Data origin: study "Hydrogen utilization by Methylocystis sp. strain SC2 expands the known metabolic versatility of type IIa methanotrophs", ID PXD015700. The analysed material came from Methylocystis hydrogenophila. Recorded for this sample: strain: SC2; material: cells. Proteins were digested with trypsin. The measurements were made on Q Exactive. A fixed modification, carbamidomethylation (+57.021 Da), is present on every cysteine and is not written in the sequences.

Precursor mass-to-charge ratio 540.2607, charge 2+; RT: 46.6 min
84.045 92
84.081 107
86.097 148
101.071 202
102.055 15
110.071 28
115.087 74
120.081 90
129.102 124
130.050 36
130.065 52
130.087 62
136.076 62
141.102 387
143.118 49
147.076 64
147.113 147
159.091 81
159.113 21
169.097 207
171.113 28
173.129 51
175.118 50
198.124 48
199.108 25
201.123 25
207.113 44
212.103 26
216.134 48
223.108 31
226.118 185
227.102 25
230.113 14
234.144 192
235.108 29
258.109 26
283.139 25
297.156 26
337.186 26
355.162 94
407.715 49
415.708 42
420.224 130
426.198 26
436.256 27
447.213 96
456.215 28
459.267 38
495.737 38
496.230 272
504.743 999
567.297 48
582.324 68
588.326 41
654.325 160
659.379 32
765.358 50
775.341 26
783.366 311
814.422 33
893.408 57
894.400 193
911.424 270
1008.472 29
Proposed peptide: APQESFWSK 0.99
PTMs: none
Calculated mass: 1078.5084 Da
Bond coverage: 8 of 8
Measured neutral mass: 1078.507 Da
Order taken from the database: none
Assignments: 84.05 -> immonium E-H2O, 84.08 -> immonium K-NH3, 101.07 -> immonium Q, 102.06 -> immonium E, 120.08 -> immonium F, 129.10 -> y1-H2O, 130.09 -> y1-NH3, 141.10 -> a2, 147.11 -> y1, 159.09 -> immonium W, 169.10 -> b2, 198.12 -> int PQ-CO, 207.11 -> int SF-CO, 216.13 -> y2-H2O, 226.12 -> int PQ, 230.11 -> int QE-CO, 234.14 -> y2, 235.11 -> int SF, 258.11 -> int QE, 297.16 -> b3, 355.16 -> int PQE, 420.22 -> y3, 426.20 -> b4, 447.21 -> y7-H2O^2, 456.22 -> y7^2, 495.74 -> y8-H2O^2, 496.23 -> y8-NH3^2, 504.74 -> y8^2, 567.30 -> y4, 654.33 -> y5, 765.36 -> y6-H2O, 775.34 -> int PQESFW, 783.37 -> y6, 893.41 -> y7-H2O, 894.40 -> y7-NH3, 911.42 -> y7, 1008.47 -> y8